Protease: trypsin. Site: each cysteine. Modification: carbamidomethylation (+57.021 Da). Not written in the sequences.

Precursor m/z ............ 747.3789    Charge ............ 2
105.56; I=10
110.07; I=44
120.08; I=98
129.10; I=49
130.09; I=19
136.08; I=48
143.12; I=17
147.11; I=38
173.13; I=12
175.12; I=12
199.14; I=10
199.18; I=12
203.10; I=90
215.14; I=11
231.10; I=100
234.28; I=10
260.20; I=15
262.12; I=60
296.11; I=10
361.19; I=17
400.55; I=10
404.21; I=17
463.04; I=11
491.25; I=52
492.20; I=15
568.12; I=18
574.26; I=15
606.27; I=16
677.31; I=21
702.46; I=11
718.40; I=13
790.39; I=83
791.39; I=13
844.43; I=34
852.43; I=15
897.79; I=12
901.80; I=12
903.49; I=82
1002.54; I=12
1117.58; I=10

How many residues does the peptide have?
Peptide length = 14 residues.

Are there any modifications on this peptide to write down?
No, there is none to report.

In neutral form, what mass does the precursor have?
The expression (m/z − 1.00728) × 2 evaluates to 1492.743 Da.

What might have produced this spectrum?
TEFNVILADSGAEK
Confidence: confident
Not ruled out: -

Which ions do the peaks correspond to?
{"imm(F)": 120.08, "y1-18": 129.10, "y1-17": 130.09, "y1": 147.11, "a2": 203.10, "b2": 231.10, "FN internal": 262.12, "FNV internal": 361.19, "y4": 404.21, "y5": 491.25, "b4": 492.20, "b5-17": 574.26, "y6": 606.27, "y7": 677.31, "y8": 790.39, "y9": 903.49, "y10": 1002.54}

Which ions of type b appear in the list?
b2 and b4.

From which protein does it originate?
Large ribosomal subunit protein bL12 (rplL, P55834, Helicobacter pylori), residues 57 to 70.

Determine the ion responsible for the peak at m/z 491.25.
m/z: 491.25 | Ion: y5 | Description: the last 5 residues (SGAEK), charge 1+

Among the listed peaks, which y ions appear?
y1, y4, y5, y6, y7, y8, y9 and y10.